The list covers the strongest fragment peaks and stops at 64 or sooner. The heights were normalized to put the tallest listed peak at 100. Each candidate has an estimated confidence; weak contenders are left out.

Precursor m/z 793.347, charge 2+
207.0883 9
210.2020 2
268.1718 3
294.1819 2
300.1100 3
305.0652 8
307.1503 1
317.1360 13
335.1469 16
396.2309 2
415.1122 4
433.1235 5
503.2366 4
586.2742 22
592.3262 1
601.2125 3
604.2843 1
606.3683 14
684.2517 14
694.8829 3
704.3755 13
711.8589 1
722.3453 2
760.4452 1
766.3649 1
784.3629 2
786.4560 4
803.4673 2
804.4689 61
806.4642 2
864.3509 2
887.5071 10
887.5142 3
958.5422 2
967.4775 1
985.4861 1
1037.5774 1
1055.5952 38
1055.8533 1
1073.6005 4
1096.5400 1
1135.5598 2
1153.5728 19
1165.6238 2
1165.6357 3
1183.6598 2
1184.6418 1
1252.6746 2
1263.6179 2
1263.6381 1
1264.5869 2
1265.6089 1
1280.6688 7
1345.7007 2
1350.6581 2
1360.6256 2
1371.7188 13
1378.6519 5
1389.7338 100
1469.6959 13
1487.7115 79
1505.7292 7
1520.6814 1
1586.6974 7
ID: HS[Phospho]QPAT[Phospho]PTPLQSR[Label:13C(6)]
Chance of being right: 98%
Calculated mass: 1584.6794 Da
Matched intensity: 41%
From protein: PDZ and LIM domain protein 7 (PDLIM7, Q9NR12)
Location: 246-258
Order taken from the database: H1-S2, P4-A5, P7-T8, P9-L10, S12-R13
Assigned peaks: 268.1718 -> y_2, 396.2309 -> y_3, 606.3683 -> y_5, 804.4689 -> y_7, 985.4861 -> y_8, 1153.5728 -> y_10, 305.0652 -> b_2, 433.1235 -> b_3, 601.2125 -> b_5, 786.4560 -> y_7-H2O, 887.5071 -> y_8-H3PO4, 967.4775 -> y_8-H2O, 958.5422 -> y_9-H3PO4, 1055.5952 -> y_10-H3PO4, 1135.5598 -> y_10-H2O, 1183.6598 -> y_11-H3PO4, 1263.6179 -> y_11-H2O, 592.3262 -> y_11-H3PO4++, 1350.6581 -> y_12-H3PO4, 207.0883 -> b_2-H3PO4, 335.1469 -> b_3-H3PO4, 415.1122 -> b_3-H2O, 503.2366 -> b_5-H3PO4, 684.2517 -> b_6-H3PO4

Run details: Sample organism: Homo sapiens. SDS/TCEP lysis, SP3 digestion with Lys-C/trypsin, TiO2 then Fe-NTA phosphopeptide enrichment, high-pH C18 fractionation into 12 concatenated fractions; SILAC (light/medium/heavy) analysed on Q Exactive HF-X. The peptides result from digestion with trypsin. The data come from Q Exactive HF-X. Peaks come from MaxQuant's processed lists, in which most multiply charged fragments are given as 1+.